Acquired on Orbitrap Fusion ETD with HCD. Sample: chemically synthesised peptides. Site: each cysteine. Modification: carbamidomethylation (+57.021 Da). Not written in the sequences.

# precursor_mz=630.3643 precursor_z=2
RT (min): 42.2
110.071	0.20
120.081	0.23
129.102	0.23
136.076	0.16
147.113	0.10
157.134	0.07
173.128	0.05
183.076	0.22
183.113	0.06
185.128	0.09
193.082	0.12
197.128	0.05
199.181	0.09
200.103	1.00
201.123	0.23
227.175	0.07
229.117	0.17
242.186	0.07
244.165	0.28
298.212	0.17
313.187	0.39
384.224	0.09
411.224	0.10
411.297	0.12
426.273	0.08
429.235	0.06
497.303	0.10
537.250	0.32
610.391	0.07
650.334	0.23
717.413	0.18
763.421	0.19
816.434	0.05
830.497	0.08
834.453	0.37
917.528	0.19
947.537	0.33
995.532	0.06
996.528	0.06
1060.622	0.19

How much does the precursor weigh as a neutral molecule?
1258.714 Da, i.e. (m/z − 1.00728) × 2.

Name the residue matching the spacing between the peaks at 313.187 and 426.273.
Subtraction gives 113.086, which matches the residue mass of leucine or isoleucine (L/I) (113.084).

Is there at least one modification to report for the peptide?
Modifications to report: none.

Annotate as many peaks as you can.
193.082 (y2 +SS); 537.250 (y5 +KSE); 650.334 (y6 +L); 763.421 (y7 +L); 834.453 (y8 +A); 947.537 (y9 +L); 1060.622 (y10 +I); 200.103 (b2 +AQ); 313.187 (b3 +I); 426.273 (b4 +L); 497.303 (b5 +A); 610.391 (b6 +L); 816.434 (y8-H2O); 183.076 (b2-NH3); 157.134 (internal LA-CO); 185.128 (internal LA); 199.181 (internal IL-CO); 227.175 (internal IL); 242.186 (internal LK); 298.212 (internal ILA); 411.297 (internal ILAL)

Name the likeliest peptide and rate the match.
1) AQILALLKSESS 99%

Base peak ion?
Ion b2 is the peak at m/z 200.103: the first 2 residues (AQ), charge 1+.